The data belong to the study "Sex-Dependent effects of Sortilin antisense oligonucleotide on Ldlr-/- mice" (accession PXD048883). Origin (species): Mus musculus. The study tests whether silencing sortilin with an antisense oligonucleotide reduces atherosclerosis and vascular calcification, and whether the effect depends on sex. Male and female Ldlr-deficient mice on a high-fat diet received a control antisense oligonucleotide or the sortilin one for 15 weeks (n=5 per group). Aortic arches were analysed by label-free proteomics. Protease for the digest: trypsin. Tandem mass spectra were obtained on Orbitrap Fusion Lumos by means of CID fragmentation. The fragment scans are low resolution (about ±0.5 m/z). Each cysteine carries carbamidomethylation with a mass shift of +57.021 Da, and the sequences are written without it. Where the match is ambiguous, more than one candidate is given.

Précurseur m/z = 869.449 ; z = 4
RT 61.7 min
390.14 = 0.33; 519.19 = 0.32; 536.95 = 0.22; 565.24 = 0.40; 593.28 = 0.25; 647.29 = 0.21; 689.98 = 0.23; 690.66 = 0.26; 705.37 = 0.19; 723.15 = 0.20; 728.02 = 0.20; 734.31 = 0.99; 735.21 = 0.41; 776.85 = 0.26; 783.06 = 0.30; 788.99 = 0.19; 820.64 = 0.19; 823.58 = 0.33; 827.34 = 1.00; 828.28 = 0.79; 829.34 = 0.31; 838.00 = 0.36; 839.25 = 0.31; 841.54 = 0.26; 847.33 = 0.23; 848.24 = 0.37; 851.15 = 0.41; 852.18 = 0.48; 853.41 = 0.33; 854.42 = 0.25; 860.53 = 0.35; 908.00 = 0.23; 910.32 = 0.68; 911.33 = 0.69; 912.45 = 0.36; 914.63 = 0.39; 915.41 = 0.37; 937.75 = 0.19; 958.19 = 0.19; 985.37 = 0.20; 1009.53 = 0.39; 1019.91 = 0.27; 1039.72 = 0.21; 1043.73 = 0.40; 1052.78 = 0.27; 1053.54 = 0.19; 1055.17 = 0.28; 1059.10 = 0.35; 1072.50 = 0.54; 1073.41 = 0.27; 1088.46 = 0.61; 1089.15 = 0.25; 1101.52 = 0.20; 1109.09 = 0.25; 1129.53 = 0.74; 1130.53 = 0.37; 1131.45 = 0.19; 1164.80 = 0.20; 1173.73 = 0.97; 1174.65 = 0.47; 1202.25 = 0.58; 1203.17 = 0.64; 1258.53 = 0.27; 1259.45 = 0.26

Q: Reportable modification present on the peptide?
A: No modification to report.

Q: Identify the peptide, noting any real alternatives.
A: VLSPAECPQLRPPGAAVATTSLEGPQLSQESQR
Estimated probability: 99%
Alternative assignments: none found

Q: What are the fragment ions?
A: y3+ at 390.14, y4+ at 519.19, y9++ at 536.95, y5+ at 647.29, y6+ at 734.31, y6+ isotope at 735.21, y7+ at 847.33, b18++ at 908.00, b20++ at 1009.53, b21++ at 1052.78, y21-H2O++ at 1055.17, y9+ at 1072.50, y9+ isotope at 1073.41, y31+++ at 1088.46, b22++ at 1109.09, y10+ at 1129.53, y10+ isotope at 1130.53, b23-H2O++ at 1164.80, b23++ at 1173.73, b24++ at 1202.25, y11+ at 1258.53, y11+ isotope at 1259.45

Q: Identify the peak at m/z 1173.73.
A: It is b23++ at m/z 1173.73: the first 23 residues (VLSPAECPQLRPPGAAVATTSLE), charge 2+.